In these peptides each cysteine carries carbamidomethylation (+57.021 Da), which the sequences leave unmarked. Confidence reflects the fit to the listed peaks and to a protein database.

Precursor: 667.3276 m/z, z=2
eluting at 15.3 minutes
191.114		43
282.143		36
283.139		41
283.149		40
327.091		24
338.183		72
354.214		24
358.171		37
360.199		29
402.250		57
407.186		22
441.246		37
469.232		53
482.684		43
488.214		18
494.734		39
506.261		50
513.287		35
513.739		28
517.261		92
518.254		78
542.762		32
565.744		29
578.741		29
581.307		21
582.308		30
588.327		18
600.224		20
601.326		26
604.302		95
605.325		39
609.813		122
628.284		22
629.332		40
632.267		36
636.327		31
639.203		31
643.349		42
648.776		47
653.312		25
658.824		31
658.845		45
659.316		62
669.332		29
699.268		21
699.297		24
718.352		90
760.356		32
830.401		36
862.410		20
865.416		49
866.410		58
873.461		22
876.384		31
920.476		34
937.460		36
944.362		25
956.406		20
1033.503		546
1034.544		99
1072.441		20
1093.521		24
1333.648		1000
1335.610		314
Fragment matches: 1333.648 is precursor | 1033.503 is y10 | 609.813 is y12^2 | 604.302 is y6 | 517.261 is y10^2 | 718.352 is y7 | 402.250 is y4 | 469.232 is b5 | 865.416 is y8 | 283.139 is b3-H2O | 441.246 is a5 | 632.267 is int(PAFNSD) | 658.824 is precursor-NH3^2 | 354.214 is int(GKPA) | 581.307 is y11^2
Proposed peptide: DGKPAFNSDAGVR
Probability correct: 99%
Other contenders: none
PTMs: none | Formula: C56H88N18O20 | Theoretical neutral mass: 1332.6422 Da | Backbone bonds with an ion: 7 of 12 | Taxon: Brucella abortus | Measured neutral mass: 1332.641 Da

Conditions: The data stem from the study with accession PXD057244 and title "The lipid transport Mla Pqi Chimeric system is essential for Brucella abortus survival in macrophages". Species of origin: Brucella abortus. Sample details: material: cell lysate; extract: Strep-tag affinity pull-down of MpcA (MagStrep XT beads). Proteins were digested with trypsin. Note that the instrument was timsTOF Pro.